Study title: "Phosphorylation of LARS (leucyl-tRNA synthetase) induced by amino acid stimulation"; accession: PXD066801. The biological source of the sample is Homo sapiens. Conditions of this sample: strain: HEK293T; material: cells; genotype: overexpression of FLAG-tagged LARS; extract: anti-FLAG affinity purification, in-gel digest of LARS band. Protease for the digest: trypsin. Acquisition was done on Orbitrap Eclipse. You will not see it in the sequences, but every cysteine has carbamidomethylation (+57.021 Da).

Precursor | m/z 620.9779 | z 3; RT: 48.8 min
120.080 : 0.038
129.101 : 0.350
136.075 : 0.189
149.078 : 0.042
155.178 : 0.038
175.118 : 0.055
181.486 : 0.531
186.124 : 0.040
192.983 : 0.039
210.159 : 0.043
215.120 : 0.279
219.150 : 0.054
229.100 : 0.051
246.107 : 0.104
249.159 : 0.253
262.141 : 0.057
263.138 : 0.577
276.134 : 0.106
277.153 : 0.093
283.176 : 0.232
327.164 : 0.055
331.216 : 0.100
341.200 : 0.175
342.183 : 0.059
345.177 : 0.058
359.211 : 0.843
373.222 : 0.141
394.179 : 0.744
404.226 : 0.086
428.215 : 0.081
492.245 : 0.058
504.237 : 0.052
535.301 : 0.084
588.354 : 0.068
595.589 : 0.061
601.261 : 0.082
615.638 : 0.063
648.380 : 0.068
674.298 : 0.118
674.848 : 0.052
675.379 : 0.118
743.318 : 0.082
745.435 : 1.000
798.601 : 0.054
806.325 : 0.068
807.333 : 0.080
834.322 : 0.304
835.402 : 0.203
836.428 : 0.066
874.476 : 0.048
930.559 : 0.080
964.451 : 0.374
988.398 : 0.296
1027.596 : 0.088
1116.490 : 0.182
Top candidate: IREDCCPGKPLNVFR
How sure: 99%
Mods: only the fixed ones
Error: -0.9 ppm
Intensity explained: 33%
Cleavages seen: 8 of 14
Species: Homo sapiens
Neutral mass: 1859.912 Da
Residues the ladder does not order: I1-C5, N12-F14
Peak annotations: 745.44 y6, 834.32 b6, 988.40 b8, 283.18 int PGK, 835.40 b14-NH3²⁺, 1116.49 b9, 373.22 y6²⁺, 674.30 b5, 1027.60 y9, 404.23 y3-NH3, 535.30 y4, 930.56 y8, 806.33 a6, 648.38 y5, 175.12 y1, 120.08 immonium F